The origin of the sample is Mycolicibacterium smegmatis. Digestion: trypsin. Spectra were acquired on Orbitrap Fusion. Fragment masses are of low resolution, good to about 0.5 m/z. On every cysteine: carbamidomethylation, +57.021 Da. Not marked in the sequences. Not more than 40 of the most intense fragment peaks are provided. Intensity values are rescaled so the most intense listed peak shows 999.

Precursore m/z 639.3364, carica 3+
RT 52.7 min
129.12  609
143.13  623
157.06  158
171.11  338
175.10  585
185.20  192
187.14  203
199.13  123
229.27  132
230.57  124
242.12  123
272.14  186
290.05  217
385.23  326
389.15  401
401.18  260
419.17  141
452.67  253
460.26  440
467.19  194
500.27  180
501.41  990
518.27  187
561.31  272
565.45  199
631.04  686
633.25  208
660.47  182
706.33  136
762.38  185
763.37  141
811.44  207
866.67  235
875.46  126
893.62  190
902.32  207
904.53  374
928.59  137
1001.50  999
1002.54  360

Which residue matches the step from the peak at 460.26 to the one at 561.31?
The separation is 101.05, consistent with threonine (T) at residue mass 101.05.

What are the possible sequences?
AVECEVVKPPFVTPSTR (prob. 0.99)

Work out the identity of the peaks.
143.13 is a2 | 157.06 is y1-H2O | 171.11 is b2 | 175.10 is y1 | 230.57 is y4^2+ or b4^2+ | 272.14 is a3 | 452.67 is y8^2+ | 460.26 is y4 | 501.41 is y9^2+ | 561.31 is y5 | 565.45 is y10^2+ | 660.47 is y6 | 904.53 is y8 | 1001.50 is y9 | 1002.54 is y9 isotope

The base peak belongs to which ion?
The peak at m/z 1001.50 comes from y9, that is, the last 9 residues (PPFVTPSTR), charge 1+.

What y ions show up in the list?
y1, y4, y5, y6, y8, y9 and y10.

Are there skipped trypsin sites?
Missed cleavages: none.